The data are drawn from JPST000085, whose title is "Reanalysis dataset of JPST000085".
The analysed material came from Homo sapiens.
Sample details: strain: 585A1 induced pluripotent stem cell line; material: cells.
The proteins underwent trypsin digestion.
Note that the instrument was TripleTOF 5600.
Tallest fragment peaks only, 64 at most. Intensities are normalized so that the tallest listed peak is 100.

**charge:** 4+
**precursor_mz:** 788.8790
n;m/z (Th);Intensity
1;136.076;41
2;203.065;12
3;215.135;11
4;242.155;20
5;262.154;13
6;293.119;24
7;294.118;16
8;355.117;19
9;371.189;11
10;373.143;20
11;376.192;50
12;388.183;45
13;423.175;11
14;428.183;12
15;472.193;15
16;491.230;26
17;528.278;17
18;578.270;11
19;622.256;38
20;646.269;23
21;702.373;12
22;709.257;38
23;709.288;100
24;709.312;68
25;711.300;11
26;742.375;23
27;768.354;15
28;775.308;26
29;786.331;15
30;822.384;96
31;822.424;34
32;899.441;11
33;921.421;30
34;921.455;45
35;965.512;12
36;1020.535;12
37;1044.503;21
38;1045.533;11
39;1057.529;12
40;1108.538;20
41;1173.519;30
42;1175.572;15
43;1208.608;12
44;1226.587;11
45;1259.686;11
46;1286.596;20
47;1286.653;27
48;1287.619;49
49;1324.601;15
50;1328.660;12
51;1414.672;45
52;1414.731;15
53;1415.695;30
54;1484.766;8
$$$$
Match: [Gln->pyro-Glu]-QLYEEEIRELQSQISDTSVVLSMDNSR (confidence 0.99)
Modified residues: cyclisation to pyroglutamate on the N-terminus | Calculated monoisotopic mass: 3151.4979 Da | Precursor error: -3.5 ppm | Share of listed intensity explained: 49% | Cleavages seen: 14 of 26 | Protein: Keratin, type II cytoskeletal 8 (KRT8, P05787) | Protein positions: 226-252 | Observed mass: 3151.487 Da
Matched peaks:
136.076  immonium Y
203.065  internal-SD
262.154  y(2)
371.189  internal-ELQ
376.192  y(3)
388.183  b(3)
491.230  y(4)
528.278  internal-EEIR
578.270  b(9)-H2O^2+
622.256  y(5)
646.269  b(5)
709.288  y(6)
775.308  b(6)
822.384  y(7)
921.455  y(8)
1044.503  b(8)
1173.519  b(9)
1208.608  y(11)
1414.672  b(11)